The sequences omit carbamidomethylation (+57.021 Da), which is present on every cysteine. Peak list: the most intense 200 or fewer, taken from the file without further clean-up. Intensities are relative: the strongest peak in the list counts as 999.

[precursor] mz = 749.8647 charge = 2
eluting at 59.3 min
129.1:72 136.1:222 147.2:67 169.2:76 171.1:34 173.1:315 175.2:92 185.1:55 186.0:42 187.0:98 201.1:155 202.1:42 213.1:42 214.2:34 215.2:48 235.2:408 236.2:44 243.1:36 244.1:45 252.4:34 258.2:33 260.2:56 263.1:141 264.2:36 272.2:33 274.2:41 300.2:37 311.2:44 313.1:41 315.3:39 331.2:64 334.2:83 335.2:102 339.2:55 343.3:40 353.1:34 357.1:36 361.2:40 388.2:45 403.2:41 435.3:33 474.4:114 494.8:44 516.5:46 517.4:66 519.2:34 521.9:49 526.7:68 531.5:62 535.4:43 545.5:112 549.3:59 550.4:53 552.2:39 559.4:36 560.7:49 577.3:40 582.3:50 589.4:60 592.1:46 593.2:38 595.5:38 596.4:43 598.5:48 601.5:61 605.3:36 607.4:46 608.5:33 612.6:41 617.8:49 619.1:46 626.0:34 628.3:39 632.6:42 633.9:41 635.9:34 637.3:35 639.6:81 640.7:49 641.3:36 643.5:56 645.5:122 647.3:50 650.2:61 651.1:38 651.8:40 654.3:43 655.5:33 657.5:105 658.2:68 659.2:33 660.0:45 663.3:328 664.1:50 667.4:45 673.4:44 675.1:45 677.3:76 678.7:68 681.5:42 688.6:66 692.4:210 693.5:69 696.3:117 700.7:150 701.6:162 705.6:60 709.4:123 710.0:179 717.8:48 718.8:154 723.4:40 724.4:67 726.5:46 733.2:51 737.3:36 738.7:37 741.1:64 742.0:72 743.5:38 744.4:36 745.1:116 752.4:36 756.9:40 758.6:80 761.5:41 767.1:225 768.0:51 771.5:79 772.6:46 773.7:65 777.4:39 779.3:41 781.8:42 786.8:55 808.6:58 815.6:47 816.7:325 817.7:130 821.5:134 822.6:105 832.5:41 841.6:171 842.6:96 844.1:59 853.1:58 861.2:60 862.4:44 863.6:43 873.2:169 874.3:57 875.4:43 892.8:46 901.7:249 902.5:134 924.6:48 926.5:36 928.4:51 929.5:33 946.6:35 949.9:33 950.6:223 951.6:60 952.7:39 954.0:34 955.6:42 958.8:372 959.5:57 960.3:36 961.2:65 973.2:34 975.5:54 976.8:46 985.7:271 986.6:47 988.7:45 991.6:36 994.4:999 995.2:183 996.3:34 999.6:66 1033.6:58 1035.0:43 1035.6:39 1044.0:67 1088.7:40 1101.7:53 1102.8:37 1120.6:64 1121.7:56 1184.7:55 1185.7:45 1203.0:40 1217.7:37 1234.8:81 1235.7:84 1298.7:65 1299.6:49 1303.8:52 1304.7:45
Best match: TVNSM(+15.99)EEFASLVR (fairly confident)
Calculated monoisotopic mass: 1497.7133 Da
Error: +1.0 ppm
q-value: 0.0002
Source protein: Transmembrane protein (TGME49_233220, S8F2E2)
Location: 575-587
Organism: Toxoplasma gondii
Observed mass: 1497.715 Da
Peaks accounted for: 173.1 a2, 175.2 y1, 201.1 b2, 274.2 y2, 474.4 y4, 545.5 y5, 692.4 y6, 693.5 y6 M+1, 821.5 y7, 950.6 y8, 951.6 y8 M+1, 1298.7 y11, 1299.6 y11 M+1

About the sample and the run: The sample is from Toxoplasma gondii. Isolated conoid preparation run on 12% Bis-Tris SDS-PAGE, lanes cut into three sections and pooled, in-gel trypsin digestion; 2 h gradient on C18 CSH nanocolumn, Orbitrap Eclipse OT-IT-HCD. The protease here was trypsin. Data were collected on Orbitrap Eclipse. Expect fragment mass errors of up to 0.5 m/z.